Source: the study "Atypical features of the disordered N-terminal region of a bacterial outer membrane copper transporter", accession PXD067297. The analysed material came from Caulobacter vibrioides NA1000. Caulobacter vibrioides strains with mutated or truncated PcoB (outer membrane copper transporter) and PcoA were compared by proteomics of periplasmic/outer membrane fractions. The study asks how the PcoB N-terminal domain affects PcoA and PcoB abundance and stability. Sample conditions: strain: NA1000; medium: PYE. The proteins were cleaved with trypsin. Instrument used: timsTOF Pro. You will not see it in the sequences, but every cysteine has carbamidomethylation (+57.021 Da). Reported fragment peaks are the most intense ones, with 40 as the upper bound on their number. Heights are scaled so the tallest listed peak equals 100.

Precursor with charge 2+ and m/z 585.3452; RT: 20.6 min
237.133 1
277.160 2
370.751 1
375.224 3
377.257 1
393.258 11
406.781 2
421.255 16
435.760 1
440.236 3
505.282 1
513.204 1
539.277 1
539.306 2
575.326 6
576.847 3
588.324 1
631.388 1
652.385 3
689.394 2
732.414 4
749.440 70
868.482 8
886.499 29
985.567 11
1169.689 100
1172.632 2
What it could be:
1. AIVHPLVGAHR (0.99)
Mods: none
Precursor error: -6.0 ppm
Bonds covered: 6 of 10
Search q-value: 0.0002
Organism: Caulobacter vibrioides
Ion assignments:
237.133 → internal VH
375.224 → y7^2+
393.258 → a4
421.255 → b4
440.236 → y4
539.306 → y5
575.326 → internal PLVGAH
631.388 → b6
652.385 → y6
732.414 → y7-NH3
749.440 → y7
886.499 → y8
985.567 → y9
1169.689 → p